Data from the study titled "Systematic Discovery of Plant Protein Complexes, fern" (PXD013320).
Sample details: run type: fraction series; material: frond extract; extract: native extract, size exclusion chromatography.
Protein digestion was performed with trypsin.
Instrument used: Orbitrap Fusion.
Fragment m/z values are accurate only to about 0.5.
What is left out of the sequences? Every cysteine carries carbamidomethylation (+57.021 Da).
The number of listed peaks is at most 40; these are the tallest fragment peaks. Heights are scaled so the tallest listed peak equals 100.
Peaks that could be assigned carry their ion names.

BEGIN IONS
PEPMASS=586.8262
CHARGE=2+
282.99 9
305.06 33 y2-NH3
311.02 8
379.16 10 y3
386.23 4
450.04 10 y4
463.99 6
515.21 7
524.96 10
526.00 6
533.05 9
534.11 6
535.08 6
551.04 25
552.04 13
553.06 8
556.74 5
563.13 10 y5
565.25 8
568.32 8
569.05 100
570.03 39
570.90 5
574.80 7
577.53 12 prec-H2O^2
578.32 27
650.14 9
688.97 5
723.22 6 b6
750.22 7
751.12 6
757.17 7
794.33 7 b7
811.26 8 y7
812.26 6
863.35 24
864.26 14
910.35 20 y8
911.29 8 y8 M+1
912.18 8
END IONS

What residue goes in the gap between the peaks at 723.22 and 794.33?
Gap: 71.11 | Match: alanine (A) | Residue mass: 71.04

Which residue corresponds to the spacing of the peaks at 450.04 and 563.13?
Delta = 113.09; match: leucine or isoleucine (L/I) (residue mass 113.08).

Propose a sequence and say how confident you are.
VYVTFLAGFR
P(correct): 98%
Other candidates: n/a

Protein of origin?
PsbP C-terminal domain-containing protein (KP509_10G010600, A0A8T2TYL0), residues 154 to 163.

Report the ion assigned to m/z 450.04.
m/z 450.04 is identified as y4, representing the last 4 residues (AGFR), charge 1+.